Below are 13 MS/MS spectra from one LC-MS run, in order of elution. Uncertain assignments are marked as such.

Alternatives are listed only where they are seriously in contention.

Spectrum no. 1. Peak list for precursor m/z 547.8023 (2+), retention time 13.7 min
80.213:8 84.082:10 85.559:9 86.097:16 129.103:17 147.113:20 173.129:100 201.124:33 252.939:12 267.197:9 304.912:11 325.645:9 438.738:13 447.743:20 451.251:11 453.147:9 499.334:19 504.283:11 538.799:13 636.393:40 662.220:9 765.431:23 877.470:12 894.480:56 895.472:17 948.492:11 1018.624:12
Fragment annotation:
  147.11 y1 +K
  499.33 y4 +RPV
  636.39 y5 +H
  765.43 y6 +E
  894.48 y7 +E
  447.74 y7^2
  504.28 y8^2 +L
  201.12 b2 +SL
  948.49 b8
  129.10 y1-H2O
  438.74 y7-H2O^2
  173.13 a2
  538.80 prec-H2O^2
  84.08 imm K-NH3
  86.10 imm L/I
Peptide: SLEEHRPVK, 99%
Formula: C47H79N15O15; Species: Anaerostipes caccae

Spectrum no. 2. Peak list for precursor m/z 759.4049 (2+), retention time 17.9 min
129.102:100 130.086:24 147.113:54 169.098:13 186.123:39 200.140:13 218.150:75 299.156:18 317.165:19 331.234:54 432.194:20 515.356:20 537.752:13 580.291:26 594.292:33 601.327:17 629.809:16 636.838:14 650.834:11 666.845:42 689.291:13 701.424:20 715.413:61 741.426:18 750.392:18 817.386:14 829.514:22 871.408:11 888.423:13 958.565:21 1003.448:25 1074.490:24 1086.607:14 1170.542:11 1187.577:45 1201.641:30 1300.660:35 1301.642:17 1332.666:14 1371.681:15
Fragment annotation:
  147.11 y1 +K
  218.15 y2 +A
  331.23 y3 +L
  515.36 y5 +AI
  701.42 y7 +AD
  829.51 y8 +K
  958.57 y9 +E
  1086.61 y10 +Q
  1201.64 y11 +D
  601.33 y11^2
  1332.67 y12 +M
  666.85 y12^2
  186.12 b2 +GK
  317.17 b3 +M
  432.19 b4 +D
  689.29 b6 +QE
  817.39 b7 +K
  888.42 b8 +A
  1003.45 b9 +D
  1074.49 b10 +A
  537.75 b10^2
  1187.58 b11 +I
  594.29 b11^2
  1300.66 b12 +L
  650.83 b12^2
  1371.68 b13 +A
  129.10 y1-H2O
  130.09 y1-NH3
  200.14 y2-H2O
  169.10 b2-NH3
  299.16 b3-H2O
  871.41 b8-NH3
  1170.54 b11-NH3
  750.39 prec-H2O^2
Peptide: GKMDQEKADAILAK, 99%
Formula: C64H112N18O22S; Species: Anaerostipes caccae

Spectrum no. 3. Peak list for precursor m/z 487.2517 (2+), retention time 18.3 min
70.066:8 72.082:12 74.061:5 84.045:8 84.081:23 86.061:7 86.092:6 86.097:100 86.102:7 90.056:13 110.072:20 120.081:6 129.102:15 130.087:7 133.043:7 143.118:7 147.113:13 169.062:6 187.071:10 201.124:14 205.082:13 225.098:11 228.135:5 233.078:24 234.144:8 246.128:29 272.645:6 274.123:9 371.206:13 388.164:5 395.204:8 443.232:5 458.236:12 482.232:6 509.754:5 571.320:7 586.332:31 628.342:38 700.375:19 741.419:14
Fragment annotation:
  586.33 y5
  700.38 y6 +N
  274.12 b2 +C(cam)L
  388.16 b3 +N
  133.04 a1
  246.13 a2
  70.07 imm P
  86.10 imm L/I
Peptide: C(cam)LNPISNR, 70%

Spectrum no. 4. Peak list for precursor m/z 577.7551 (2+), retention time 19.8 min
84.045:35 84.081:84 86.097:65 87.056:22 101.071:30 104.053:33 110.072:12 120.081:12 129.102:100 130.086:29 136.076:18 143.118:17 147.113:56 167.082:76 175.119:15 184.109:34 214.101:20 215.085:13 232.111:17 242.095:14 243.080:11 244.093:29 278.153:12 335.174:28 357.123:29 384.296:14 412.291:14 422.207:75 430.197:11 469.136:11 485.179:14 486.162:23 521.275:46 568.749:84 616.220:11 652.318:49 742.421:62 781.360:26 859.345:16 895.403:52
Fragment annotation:
  147.11 y1 +K
  278.15 y2 +M
  335.17 y3 +G
  422.21 y4 +S
  521.28 y5 +V
  652.32 y6 +M
  781.36 y7 +E
  895.40 y8 +N
  129.10 y1-H2O
  130.09 y1-NH3
  242.10 b2-H2O
  243.08 b2-NH3
  357.12 b3-NH3
  485.18 b4-H2O
  486.16 b4-NH3
  616.22 b5-H2O
  859.35 b8-H2O
  101.07 a1
  232.11 a2
  568.75 prec-H2O^2
  244.09 NE internal
  84.05 imm E-H2O
  84.08 imm K-NH3
  87.06 imm N
  104.05 imm M
Peptide: QMNEMVSGMK, 99%
Formula: C45H79N13O16S3; Species: Anaerostipes caccae

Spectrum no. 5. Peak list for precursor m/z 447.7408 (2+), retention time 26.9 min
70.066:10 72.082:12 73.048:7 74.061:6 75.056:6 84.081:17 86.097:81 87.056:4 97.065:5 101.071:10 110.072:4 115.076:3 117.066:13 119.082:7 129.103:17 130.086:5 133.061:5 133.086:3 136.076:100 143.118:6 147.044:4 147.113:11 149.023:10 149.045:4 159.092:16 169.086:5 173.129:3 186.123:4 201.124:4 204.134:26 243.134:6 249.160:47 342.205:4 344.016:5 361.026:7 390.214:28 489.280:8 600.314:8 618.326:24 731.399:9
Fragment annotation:
  147.11 y1 +K
  204.13 y2 +G
  390.21 y3 +W
  489.28 y4 +V
  618.33 y5 +E
  129.10 y1-H2O
  130.09 y1-NH3
  186.12 y2-H2O
  600.31 y5-H2O
  249.16 a2
  243.13 IE internal
  342.21 IEV internal
  72.08 imm V
  84.08 imm K-NH3
  86.10 imm L/I
  136.08 imm Y
  159.09 imm W
Peptide: YIEVWGK, 99%
Formula: C44H63N9O11; Species: Anaerostipes caccae

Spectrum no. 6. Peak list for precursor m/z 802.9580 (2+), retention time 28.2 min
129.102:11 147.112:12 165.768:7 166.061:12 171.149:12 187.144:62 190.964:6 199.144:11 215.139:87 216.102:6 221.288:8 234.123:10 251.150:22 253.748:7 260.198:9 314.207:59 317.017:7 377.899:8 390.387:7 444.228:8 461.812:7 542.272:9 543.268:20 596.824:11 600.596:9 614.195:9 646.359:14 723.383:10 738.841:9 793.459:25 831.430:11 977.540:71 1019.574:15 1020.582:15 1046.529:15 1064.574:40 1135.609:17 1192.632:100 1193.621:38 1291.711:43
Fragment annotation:
  147.11 y1 +K
  260.20 y2 +L
  793.46 y7
  977.54 y9 +PS
  1064.57 y10 +S
  1135.61 y11 +A
  1192.63 y12 +G
  596.82 y12^2
  1291.71 y13 +V
  646.36 y13^2
  215.14 b2 +TI
  314.21 b3 +V
  129.10 y1-H2O
  187.14 a2
  171.15 VV-CO internal
  199.14 VV internal
Peptide: TIVVGASPSPHADILK, 99%
Formula: C72H121N19O22; Species: Anaerostipes caccae

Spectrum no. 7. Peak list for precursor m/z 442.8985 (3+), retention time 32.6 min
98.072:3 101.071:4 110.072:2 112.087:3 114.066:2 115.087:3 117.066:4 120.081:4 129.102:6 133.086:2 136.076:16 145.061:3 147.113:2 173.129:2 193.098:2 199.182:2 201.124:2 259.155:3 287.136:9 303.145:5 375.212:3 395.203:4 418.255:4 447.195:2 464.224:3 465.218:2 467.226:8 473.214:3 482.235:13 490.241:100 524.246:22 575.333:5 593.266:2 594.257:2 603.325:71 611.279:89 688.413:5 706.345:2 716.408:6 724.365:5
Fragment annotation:
  467.23 y3 +YRE
  524.25 y4 +G
  611.28 y5 +S
  724.37 y6 +I
  375.21 b3 +RFA
  490.24 b4 +D
  603.33 b5 +L
  716.41 b6 +I
  287.14 y2-NH3
  593.27 y5-H2O
  594.26 y5-NH3
  473.21 b4-NH3
  575.33 a5
  688.41 a6
  117.07 SG-CO internal
  145.06 SG internal
  173.13 IS-CO internal
  201.12 IS internal
  464.22 SGYR internal
  112.09 imm R-NH3
  120.08 imm F
  136.08 imm Y
Peptide: RFADLISGYRE, 99%
Formula: C59H91N17O18; Species: Anaerostipes caccae

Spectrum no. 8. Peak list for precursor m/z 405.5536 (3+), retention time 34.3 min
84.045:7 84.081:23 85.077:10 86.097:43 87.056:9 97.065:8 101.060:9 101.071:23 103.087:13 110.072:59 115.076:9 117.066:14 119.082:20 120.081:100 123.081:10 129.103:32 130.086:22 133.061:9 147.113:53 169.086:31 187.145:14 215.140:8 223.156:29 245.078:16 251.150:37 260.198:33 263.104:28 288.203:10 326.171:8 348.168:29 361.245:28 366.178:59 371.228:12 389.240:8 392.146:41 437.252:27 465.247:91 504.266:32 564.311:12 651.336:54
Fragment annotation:
  147.11 y1 +K
  260.20 y2 +I
  389.24 y3 +E
  504.27 y4 +D
  651.34 y5 +F
  326.17 y5^2
  251.15 b2 +HI
  366.18 b3 +D
  465.25 b4 +V
  564.31 b5 +V
  129.10 y1-H2O
  130.09 y1-NH3
  371.23 y3-H2O
  348.17 b3-H2O
  223.16 a2
  437.25 a4
  245.08 DE internal
  263.10 FD internal
  392.15 FDE internal
  84.05 imm E-H2O
  84.08 imm K-NH3
  86.10 imm L/I
  110.07 imm H
  120.08 imm F
Peptide: HIDVVFDEIK, 99%
Formula: C56H87N13O17; Species: Anaerostipes caccae

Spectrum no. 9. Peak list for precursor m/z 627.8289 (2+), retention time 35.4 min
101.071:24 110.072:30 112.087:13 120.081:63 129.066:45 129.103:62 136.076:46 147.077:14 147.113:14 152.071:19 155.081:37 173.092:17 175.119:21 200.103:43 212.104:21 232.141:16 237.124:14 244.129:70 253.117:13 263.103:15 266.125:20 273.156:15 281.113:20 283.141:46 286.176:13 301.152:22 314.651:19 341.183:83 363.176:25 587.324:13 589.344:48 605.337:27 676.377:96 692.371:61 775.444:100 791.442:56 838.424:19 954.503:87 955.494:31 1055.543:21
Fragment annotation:
  175.12 y1 +R
  791.44 y7
  954.50 y8 +Y
  244.13 b2 +KD
  301.15 b3 +G
  283.14 b3-H2O
  273.16 a3
  112.09 imm R-NH3
  120.08 imm F
  136.08 imm Y
Peptide: KDGYGFADLLR, 90%
Formula: C57H87N15O17; Species: Pseudoramibacter alactolyticus

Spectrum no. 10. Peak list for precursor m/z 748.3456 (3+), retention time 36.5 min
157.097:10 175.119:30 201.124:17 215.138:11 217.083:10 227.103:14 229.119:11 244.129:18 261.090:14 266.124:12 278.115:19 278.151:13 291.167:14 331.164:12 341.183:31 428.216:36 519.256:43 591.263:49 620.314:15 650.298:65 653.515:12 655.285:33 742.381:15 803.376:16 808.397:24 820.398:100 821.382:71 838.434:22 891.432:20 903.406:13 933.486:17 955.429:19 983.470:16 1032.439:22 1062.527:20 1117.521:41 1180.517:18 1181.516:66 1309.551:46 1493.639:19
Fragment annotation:
  175.12 y1 +R
  519.26 y4 +SQE
  650.30 y5 +M
  820.40 y7 +AV
  933.49 y8 +I
  1062.53 y9 +E
  278.12 b2 +YN
  1180.52 b9
  1309.55 b10 +E
  655.29 b10^2
  803.38 y7-NH3
  261.09 b2-NH3
  1181.52 b9 M+1
Peptide: YNLTRQEC(cam)DEIAVMSQER at M+1, 90%
Formula: C91H148N28O34S2

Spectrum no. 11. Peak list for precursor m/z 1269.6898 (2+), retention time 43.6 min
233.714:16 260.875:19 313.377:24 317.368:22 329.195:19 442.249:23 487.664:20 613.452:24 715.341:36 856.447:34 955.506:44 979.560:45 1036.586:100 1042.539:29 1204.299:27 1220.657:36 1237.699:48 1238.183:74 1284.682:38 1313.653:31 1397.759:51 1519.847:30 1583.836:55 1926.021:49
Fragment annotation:
  979.56 y9
  1036.59 y10 +G
  1284.68 y12 +TM(ox)
  1397.76 y13 +I
  1583.84 y15 +SV
  1926.02 y19
  856.45 b8
  955.51 b9 +V
  1042.54 b10 +S
  1519.85 y15-CH4SO
Peptide: LKEELGGEVSVITM(ox)GPPQAAQVIR, 90%
Formula: C110H188N30O36S; Species: Anaerostipes caccae

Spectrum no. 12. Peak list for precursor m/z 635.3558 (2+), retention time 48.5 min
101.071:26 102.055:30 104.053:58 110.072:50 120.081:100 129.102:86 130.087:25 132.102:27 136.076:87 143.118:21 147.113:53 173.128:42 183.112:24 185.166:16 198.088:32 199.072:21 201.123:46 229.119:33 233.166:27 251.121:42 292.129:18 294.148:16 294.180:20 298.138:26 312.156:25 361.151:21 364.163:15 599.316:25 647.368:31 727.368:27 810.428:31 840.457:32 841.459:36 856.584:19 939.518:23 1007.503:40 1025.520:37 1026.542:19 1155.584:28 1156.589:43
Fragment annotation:
  132.10 y1 +L
  647.37 b5
  810.43 b6 +Y
  1025.52 b8 +QS
  1007.50 b8-H2O
  101.07 imm Q
  102.06 imm E
  136.08 imm Y
Peptide: KYLELYQSIL, 90%
Formula: C61H96N12O17; Species: Anaerostipes caccae

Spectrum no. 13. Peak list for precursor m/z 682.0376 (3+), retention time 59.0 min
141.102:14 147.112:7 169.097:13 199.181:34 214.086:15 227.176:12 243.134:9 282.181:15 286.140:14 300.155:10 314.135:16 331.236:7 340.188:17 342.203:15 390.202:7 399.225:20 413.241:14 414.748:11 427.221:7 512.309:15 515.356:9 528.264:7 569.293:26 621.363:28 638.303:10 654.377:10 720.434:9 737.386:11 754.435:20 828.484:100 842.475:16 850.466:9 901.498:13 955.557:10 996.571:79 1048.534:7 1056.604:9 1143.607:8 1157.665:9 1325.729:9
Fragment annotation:
  147.11 y1 +K
  331.24 y3 +AI
  515.36 y5 +IA
  828.48 y8 +PTD
  414.75 y8^2
  996.57 y10 +PA
  1143.61 y11 +M(ox)
  227.18 b2 +LL
  342.20 b3 +D
  413.24 b4 +A
  512.31 b5 +V
  754.44 b7 +LE
  901.50 b8 +F
  1048.53 b9 +M(ox)
  199.18 a2
  141.10 PA-CO internal
  169.10 PA internal
  243.13 LE internal
  286.14 DAV internal
  300.16 LDA internal
  314.14 PTD internal
  390.20 LEF internal
  399.23 LDAV internal
  427.22 PTDI internal
  569.29 PTDIAA internal
Peptide: LLDAVLEFM(ox)PAPTDIAAIK, 90%
Formula: C94H154N20O28S; Species: Anaerostipes caccae

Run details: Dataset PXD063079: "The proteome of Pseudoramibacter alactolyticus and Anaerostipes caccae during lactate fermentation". Species listed for the study: Anaerostipes caccae and Pseudoramibacter alactolyticus. Sample conditions: material: cells; time: mid-exponential phase. Protein digestion was performed with trypsin. Instrument and fragmentation method: Q Exactive, HCD.